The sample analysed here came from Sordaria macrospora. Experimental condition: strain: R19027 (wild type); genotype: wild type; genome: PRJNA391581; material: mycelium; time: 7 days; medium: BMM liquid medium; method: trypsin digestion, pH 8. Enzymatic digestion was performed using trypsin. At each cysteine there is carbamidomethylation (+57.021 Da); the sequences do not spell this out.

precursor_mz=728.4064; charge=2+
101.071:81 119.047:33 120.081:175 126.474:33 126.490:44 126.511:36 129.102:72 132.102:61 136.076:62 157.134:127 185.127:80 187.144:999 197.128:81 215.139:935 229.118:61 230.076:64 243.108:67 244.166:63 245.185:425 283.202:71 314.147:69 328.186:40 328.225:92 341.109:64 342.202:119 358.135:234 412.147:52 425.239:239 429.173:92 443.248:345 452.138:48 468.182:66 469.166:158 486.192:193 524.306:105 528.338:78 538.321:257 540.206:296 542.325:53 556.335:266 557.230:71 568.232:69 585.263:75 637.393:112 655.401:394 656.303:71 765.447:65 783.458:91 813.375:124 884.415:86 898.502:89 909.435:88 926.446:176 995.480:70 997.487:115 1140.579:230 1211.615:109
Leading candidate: TLLDLVQDNQALL (0.99)
PTMs: none; Monoisotopic mass: 1454.7981 Da; Mass error: +0.1 ppm; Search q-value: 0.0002; From protein: Mannose-6-phosphate isomerase (SMACR_06928, A0A8S8ZS65); Species: Sordaria macrospora; Measured neutral mass: 1454.798 Da; Cleavage: one end was not made by the enzyme; Residues the ladder does not order: T1-L2, D8-Q10
Assignments: 101.07 imm. Q | 132.10 y1 | 157.13 AL-CO internal | 185.13 AL internal | 187.14 a2 | 197.13 b2-H2O | 215.14 b2 | 229.12 LD internal | 230.08 DN internal | 243.11 NQ internal | 245.19 y2 | 314.15 NQA internal | 328.19 DLV internal | 328.23 b3 | 342.20 LLD internal | 358.14 QDN internal | 425.24 b4-H2O | 429.17 DNQA internal | 443.25 b4 | 486.19 QDNQ internal | 528.34 a5 | 538.32 b5-H2O | 556.34 b5 | 637.39 b6-H2O | 655.40 b6 | 765.45 b7-H2O | 783.46 b7 | 1140.58 b10 | 1211.62 b11